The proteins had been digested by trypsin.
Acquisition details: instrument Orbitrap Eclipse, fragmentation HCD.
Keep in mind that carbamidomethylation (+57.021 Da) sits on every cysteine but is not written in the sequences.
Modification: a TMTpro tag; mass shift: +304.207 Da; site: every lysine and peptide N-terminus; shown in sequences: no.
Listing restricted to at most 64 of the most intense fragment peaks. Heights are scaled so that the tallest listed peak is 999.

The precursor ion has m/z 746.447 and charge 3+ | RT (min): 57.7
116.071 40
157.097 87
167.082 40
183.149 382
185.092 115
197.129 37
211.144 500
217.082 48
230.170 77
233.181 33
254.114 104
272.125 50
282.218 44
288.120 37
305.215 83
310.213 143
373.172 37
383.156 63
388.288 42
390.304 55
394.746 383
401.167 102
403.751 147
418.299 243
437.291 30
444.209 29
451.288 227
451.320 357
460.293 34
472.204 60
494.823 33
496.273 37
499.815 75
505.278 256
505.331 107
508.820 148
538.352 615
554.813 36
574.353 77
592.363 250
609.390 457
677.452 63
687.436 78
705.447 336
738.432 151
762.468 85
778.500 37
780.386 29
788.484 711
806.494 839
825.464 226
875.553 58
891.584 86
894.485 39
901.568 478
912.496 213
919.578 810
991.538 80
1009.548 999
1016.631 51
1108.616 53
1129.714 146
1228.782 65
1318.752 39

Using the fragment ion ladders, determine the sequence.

The precursor, m/z 746.447 with charge state 3+, has neutral mass 2236.319 Da.

Start at 19.018 (water plus a proton) and follow the y series from the C-terminus:
y1 451.320: +432.302 = K(+304.21)
y2 538.352: +87.032 = S
y3 609.390: +71.038 = A
y4 738.432: +129.042 = E
y5 825.464: +87.032 = S
y6 912.496: +87.032 = S
y7 1009.548: +97.052 = P
y8 1108.616: +99.068 = V
y10 1318.752: +210.136 = a gap that may be L/I + P (this step gives no order)
Between the last y ion and the whole peptide (MH+): 918.57 = a stretch of undetermined residues

Series: b; read from: N-terminus; start: a proton (1.007):
b1 418.299: +417.292 = L/I with the terminal +304.21
b2 505.331: +87.032 = S
b3 592.363: +87.032 = S
b4 705.447: +113.084 = L/I
b5 806.494: +101.047 = T
b6 919.578: +113.084 = L/I
b7 1016.631: +97.053 = P
b8 1129.714: +113.083 = L/I
b9 1228.782: +99.068 = V

matched_peptide = ISSLTLPIVPSSEASK; calculated_mass = 2236.318 Da. Note that the steps do not separate L from I.

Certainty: 99%
Labelled peaks:
PS-CO internal	157.097
PS-H2O internal	167.082
LP-CO internal	183.149
PS internal	185.092
VP internal	197.129
LP internal	211.144
SE internal	217.082
PSS-H2O internal	254.114
PSS internal	272.125
SEA internal	288.120
whole tag	305.215
PIV internal	310.213
a1	390.304
PSSE internal	401.167
b1	418.299
y1	451.320
PSSEA internal	472.204
y7-H2O++	496.273
y7++	505.278
b2	505.331
y2	538.352
y8++	554.813
b3-H2O	574.353
b3	592.363
y3	609.390
a4	677.452
b4-H2O	687.436
b4	705.447
y4	738.432
a5	778.500
b5-H2O	788.484
b5	806.494
y5	825.464
a6	891.584
y6-H2O	894.485
b6-H2O	901.568
y6	912.496
b6	919.578
y7-H2O	991.538
y7	1009.548
b7	1016.631
y8	1108.616
b8	1129.714
b9	1228.782
y10	1318.752